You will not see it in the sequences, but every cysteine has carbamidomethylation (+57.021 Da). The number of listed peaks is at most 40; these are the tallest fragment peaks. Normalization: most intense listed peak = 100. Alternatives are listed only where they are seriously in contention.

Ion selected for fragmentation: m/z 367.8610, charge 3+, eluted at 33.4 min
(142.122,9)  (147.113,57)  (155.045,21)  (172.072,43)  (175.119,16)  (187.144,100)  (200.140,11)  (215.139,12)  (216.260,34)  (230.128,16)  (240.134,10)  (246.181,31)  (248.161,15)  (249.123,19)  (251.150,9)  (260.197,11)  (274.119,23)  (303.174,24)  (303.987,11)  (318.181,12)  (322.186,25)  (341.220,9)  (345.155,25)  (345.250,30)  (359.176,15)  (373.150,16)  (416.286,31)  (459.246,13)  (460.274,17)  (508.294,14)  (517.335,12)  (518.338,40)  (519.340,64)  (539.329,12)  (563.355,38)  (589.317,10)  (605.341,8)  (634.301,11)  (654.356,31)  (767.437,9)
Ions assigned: 147.113 (y1+) | 260.197 (y2+) | 539.329 (y5+) | 654.356 (y6+) | 767.437 (y7+)
Rank 1: YGNIDAAHLK - 0.90
PTMs: none
Formula: C49H76N14O15
Theoretical neutral mass: 1100.5615 Da
Precursor mass error: -0.3 ppm
Backbone bonds with an ion: 5 of 9
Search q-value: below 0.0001
Source protein: glycine dehydrogenase (aminomethyl-transferring) (GLDC, A0AAA9TQS0)
Location: 694-703
Organism: Bos taurus

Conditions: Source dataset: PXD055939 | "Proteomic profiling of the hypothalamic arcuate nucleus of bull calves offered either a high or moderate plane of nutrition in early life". The material is from Bos taurus. The study asks how a high versus moderate plane of nutrition from 2 to 12 weeks of age affects the proteome of the hypothalamic arcuate nucleus in dairy bull calves, in the context of earlier reproductive development. Arcuate nucleus tissue was collected at 12 weeks of age from calves in both diet groups and analysed by label-free proteomics, alongside miRNA and mRNA sequencing. Experimental condition: material: hypothalamic arcuate nucleus. Digestion was done with trypsin. Mass spectrometer Q Exactive HF, fragmentation HCD.